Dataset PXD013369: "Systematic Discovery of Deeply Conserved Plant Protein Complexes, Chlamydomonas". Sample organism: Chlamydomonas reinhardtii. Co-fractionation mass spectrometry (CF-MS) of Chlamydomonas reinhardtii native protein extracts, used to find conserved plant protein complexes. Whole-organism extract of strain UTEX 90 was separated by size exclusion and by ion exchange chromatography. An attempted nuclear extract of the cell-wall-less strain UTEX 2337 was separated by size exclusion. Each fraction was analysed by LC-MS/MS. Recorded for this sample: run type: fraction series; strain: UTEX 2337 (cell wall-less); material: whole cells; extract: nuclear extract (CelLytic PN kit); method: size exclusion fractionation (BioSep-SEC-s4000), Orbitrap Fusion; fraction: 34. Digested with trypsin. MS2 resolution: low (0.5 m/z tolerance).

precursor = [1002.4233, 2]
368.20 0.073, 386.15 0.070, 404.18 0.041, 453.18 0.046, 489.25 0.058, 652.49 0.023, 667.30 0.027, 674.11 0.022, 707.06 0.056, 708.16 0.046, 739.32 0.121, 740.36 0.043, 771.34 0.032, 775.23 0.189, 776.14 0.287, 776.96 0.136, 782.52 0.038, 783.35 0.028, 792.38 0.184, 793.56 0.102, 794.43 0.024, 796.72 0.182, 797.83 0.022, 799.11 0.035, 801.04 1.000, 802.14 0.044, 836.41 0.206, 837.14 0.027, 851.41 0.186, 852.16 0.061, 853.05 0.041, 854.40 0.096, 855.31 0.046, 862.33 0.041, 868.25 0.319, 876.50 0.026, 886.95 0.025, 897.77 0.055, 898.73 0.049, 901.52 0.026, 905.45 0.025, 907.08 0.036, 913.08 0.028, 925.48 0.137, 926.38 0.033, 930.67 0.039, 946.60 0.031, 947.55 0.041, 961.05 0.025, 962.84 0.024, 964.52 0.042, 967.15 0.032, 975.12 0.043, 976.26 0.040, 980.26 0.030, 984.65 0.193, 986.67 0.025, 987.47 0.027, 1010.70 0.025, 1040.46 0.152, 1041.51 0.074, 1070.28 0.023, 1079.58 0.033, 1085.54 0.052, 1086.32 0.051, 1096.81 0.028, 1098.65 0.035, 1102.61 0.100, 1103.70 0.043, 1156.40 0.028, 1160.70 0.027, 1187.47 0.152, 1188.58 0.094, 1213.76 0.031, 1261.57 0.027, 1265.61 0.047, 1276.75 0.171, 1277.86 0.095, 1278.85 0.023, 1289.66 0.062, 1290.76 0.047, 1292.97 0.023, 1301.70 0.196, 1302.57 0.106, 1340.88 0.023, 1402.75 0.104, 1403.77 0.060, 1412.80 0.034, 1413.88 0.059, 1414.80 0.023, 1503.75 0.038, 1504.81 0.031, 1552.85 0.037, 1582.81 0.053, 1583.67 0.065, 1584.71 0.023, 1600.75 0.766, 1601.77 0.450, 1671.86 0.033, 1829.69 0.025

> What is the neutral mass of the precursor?
The expression (m/z − 1.00728) × 2 evaluates to 2002.832 Da.

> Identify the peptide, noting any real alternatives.
SGSTAPTTNFDADSYNAER (confident, 99%)

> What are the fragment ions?
b5-H2O+ at 386.15, b5+ at 404.18, y4+ at 489.25, y5+ at 652.49, y6+ at 739.32, y6+ isotope at 740.36, y14++ at 801.04, y7-H2O+ or y15++ at 836.41, y7+ at 854.40, y7+ isotope at 855.31, y16++ at 886.95, y8+ at 925.48, y8+ isotope at 926.38, b10-NH3+ at 947.55, b10+ at 964.52, y9+ at 1040.46, y9+ isotope at 1041.51, b11+ at 1079.58, y10+ at 1187.47, y10+ isotope at 1188.58, b13+ at 1265.61, y11+ at 1301.70, y11+ isotope at 1302.57, y12+ at 1402.75, y12+ isotope at 1403.77, y13+ at 1503.75, y13+ isotope at 1504.81, y14-H2O+ at 1582.81, y14-NH3+ at 1583.67, y14-NH3+ isotope at 1584.71, y14+ at 1600.75, y14+ isotope at 1601.77, y15+ at 1671.86